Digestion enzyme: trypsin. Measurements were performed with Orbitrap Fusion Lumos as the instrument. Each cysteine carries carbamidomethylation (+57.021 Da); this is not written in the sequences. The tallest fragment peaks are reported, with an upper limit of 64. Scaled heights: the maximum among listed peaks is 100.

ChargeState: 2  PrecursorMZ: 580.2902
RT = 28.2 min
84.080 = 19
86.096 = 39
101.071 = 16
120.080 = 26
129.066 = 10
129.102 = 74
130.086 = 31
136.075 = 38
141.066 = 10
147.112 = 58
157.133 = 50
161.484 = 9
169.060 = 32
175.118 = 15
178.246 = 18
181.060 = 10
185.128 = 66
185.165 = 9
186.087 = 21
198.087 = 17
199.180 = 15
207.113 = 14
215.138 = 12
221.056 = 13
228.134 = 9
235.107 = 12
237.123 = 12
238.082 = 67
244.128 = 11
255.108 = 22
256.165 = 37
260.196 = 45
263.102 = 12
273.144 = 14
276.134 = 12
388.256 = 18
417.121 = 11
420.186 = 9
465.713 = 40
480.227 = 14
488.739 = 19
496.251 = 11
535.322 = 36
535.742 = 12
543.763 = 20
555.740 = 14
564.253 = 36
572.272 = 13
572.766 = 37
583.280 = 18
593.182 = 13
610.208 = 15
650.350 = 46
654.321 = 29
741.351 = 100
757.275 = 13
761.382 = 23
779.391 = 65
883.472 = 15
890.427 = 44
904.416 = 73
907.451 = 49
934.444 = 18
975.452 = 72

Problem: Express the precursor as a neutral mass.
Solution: From (m/z − 1.00728) × 2 we get 1158.566 Da.

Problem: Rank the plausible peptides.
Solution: ALAYSASASYR, 0.99

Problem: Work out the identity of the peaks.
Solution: [(741.351, "y7"), (904.416, "y8"), (975.452, "y9"), (185.128, "b2"), (157.133, "a2"), (86.096, "imm. L/I"), (136.075, "imm. Y"), (256.165, "b3"), (654.321, "y6"), (583.280, "y5"), (175.118, "y1"), (496.251, "y4")]